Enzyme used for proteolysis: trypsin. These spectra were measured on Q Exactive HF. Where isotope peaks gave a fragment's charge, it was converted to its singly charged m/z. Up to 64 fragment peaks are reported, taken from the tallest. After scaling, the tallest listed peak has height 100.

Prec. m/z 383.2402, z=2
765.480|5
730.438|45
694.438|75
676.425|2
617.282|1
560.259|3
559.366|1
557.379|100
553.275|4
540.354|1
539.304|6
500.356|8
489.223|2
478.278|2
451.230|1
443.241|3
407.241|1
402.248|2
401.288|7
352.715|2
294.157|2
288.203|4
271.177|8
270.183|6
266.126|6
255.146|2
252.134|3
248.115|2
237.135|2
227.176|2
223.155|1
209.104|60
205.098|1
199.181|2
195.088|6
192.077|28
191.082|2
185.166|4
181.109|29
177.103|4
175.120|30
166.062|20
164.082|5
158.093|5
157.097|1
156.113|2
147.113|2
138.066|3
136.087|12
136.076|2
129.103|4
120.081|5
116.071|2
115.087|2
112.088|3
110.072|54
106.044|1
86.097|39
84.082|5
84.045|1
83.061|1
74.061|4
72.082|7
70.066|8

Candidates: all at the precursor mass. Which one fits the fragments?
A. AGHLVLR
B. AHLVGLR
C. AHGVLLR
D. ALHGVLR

Option: C; peptide: AHGVLLR. The number of matched b and y ions is 6 for A, 6 for B, 9 for C and 4 for D.

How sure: 99%
Peak labels:
| m/z | ion |
|---|---|
| 175.120 | y_1 +R |
| 288.203 | y_2 +L |
| 401.288 | y_3 +L |
| 500.356 | y_4 +V |
| 557.379 | y_5 +G |
| 694.438 | y_6 +H |
| 209.104 | b_2 +AH |
| 266.126 | b_3 +G |
| 478.278 | b_5 +VL |
| 158.093 | y_1-NH3 |
| 271.177 | y_2-NH3 |
| 540.354 | y_5-NH3 |
| 248.115 | b_3-H2O |
| 181.109 | a_2 |
| 765.480 | precursor |
| 129.103 | int. GV-CO |
| 157.097 | int. GV |
| 195.088 | int. HG |
| 199.181 | int. LL-CO |
| 227.176 | int. LL |
| 270.183 | int. GVL |
| 294.157 | int. HGV |
| 407.241 | int. HGVL |
| 72.082 | Imm-V |
| 86.097 | Imm-L/I |
| 110.072 | Imm-H |
| 112.088 | Imm-R-NH3 |